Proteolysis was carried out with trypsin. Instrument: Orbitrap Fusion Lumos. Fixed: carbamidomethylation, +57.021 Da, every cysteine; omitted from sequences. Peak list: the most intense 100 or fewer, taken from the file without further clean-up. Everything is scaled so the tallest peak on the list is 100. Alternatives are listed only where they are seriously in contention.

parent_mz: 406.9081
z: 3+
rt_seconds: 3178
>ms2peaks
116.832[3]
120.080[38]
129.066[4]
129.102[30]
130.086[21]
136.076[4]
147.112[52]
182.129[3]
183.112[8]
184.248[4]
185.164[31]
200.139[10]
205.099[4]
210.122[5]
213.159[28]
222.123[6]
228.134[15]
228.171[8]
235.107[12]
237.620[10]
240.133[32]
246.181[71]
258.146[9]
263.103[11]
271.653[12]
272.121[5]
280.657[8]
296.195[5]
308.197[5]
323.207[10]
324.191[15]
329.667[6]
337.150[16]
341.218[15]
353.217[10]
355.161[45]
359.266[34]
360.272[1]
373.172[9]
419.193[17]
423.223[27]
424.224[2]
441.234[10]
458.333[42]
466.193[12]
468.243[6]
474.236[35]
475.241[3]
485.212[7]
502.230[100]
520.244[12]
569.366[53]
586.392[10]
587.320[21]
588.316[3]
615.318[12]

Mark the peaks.
120.080 immonium F, 129.102 y1-H2O, 130.086 y1-NH3, 147.112 y1, 185.164 int(VI-CO), 200.139 int(QV-CO), 213.159 int(VI), 228.134 int(QV), 228.171 y2-H2O, 235.107 int(DF-CO), 240.133 b2-H2O, 246.181 y2, 258.146 b2, 263.103 int(DF), 341.218 int(LQV), 355.161 b3-H2O, 359.266 y3, 360.272 y3 isotope, 373.172 b3, 458.333 y4, 502.230 b4-H2O, 520.244 b4, 569.366 y5-NH3, 586.392 y5, 615.318 b5-H2O

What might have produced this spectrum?
EKDFLQVIVK
How sure: almost certain, 99%

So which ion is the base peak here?
m/z 502.230 corresponds to b4-H2O, i.e. the first 4 residues (EKDF), charge 1+ after loss of water.

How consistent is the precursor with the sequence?
The calculated m/z comes out at 406.9079, for an error of +0.4 ppm.